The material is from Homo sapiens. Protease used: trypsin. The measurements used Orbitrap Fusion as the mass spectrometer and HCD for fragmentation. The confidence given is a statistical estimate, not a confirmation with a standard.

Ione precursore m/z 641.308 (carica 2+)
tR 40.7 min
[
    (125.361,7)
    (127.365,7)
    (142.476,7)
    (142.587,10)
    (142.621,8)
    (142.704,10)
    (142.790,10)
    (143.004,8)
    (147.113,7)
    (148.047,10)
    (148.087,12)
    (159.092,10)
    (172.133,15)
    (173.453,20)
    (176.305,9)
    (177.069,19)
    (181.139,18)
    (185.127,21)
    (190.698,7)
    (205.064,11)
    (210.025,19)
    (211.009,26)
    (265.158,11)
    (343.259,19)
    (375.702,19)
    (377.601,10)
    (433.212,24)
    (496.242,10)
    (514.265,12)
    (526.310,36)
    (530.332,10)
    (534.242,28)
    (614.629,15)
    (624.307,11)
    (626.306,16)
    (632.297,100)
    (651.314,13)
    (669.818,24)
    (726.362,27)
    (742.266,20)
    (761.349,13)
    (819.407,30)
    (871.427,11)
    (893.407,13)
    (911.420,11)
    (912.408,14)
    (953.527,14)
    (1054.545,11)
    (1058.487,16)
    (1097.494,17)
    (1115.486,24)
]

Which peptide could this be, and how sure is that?
1) R(+10)GPAEESSSWR(+10) - 99%

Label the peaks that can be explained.
immonium W at 159.09, y1 at 185.13, y5 at 632.30, y6 at 761.35, b9-H2O at 893.41, b9 at 911.42, y9 at 1058.49, b10 at 1097.49, y10 at 1115.49

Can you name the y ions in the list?
y1, y5, y6, y9 and y10.

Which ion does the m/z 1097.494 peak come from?
m/z 1097.494 is assigned as b10, that is, the first 10 residues (RGPAEESSSW), charge 1+.

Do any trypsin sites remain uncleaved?
The peptide contains none.